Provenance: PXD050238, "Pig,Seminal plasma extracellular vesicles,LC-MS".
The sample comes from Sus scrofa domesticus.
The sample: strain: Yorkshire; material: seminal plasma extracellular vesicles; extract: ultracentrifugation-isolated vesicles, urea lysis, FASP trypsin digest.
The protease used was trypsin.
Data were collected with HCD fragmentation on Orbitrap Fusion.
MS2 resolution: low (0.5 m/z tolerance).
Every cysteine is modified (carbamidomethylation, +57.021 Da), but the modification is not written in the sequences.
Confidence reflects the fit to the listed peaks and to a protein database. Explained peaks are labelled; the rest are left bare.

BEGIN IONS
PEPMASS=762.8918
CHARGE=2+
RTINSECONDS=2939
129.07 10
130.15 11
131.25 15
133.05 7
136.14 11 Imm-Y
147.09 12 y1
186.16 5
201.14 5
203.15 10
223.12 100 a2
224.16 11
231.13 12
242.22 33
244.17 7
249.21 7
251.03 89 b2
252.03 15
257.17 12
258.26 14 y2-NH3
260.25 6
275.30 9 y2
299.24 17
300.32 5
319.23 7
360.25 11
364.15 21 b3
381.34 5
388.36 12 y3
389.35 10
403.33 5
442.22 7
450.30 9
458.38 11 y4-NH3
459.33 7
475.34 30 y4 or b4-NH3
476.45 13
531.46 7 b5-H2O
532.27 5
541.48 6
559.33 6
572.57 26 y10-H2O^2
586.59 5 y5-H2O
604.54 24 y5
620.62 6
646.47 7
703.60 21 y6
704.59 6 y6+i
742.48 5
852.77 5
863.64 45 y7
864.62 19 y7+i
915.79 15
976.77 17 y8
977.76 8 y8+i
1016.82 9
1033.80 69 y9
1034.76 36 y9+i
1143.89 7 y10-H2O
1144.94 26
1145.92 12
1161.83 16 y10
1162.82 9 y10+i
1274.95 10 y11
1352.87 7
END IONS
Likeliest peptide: SYLQGLCVESLQK
Est. probability: 99%
Lower-ranked matches: -
PTMs: only the fixed ones
Calculated monoisotopic mass: 1523.7654 Da
Backbone bonds with an ion: 10 of 12
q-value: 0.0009
Measured neutral mass: 1523.769 Da